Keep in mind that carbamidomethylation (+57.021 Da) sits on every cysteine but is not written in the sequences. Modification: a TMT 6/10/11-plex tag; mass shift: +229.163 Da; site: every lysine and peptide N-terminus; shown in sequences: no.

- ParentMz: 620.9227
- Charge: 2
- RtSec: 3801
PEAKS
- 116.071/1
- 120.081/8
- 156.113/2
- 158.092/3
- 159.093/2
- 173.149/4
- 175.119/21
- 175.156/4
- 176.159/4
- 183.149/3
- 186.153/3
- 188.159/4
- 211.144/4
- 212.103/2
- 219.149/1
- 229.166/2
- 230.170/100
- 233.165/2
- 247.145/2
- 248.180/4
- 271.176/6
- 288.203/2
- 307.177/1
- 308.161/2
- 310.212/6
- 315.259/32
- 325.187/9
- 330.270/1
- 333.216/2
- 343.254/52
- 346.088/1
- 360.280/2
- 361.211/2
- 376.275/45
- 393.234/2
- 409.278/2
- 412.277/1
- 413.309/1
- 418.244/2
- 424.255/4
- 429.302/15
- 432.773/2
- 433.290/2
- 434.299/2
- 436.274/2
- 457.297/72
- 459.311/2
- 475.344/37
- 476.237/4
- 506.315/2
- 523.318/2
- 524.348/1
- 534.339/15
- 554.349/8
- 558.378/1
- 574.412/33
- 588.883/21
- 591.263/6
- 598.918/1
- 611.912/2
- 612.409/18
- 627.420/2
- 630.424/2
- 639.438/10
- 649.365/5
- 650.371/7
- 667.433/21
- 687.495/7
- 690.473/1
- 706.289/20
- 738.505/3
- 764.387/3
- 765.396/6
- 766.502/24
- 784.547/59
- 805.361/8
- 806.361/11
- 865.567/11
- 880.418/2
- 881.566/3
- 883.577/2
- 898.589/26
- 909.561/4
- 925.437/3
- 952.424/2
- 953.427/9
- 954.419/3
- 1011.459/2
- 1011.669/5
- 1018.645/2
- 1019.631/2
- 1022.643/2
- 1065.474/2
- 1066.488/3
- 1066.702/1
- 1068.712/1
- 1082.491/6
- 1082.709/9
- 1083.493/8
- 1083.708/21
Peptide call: LNPIVVK
Est. probability: 0.99
Could also be: none
Modifications: only the fixed ones; Formula: C53[13C]8H107N11[15N]2O13; Error: -1.0 ppm; Share of listed intensity explained: 66%; Cleavages seen: 6 of 6; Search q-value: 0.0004; Neutral mass: 1239.831 Da
Matched peaks:
376.28	y1
475.34	y2
574.41	y3
687.50	y4
784.55	y5
898.59	y6
343.25	b1
457.30	b2
554.35	b3
667.43	b4
766.50	b5
865.57	b6
881.57	y6-NH3
315.26	a1
429.30	a2
639.44	a4
738.51	a5
611.91	precursor-H2O++
612.41	precursor-NH3++
183.15	int PI-CO
211.14	int PI
212.10	int NP
310.21	int PIV
325.19	int NPI
409.28	int PIVV
424.26	int NPIV
230.17	cleaved tag

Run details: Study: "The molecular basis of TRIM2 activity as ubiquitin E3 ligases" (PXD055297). Species listed for the study: Homo sapiens and Mus musculus. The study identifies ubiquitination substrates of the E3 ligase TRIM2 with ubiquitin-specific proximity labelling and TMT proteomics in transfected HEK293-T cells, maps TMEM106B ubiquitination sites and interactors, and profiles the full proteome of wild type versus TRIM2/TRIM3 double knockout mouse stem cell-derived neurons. Sample conditions: method: TMT isobaric labelling, high pH reversed-phase fractionation, nanoLC-MS/MS DDA; fraction: fraction 7. Protease: trypsin. Peptides were fragmented with HCD.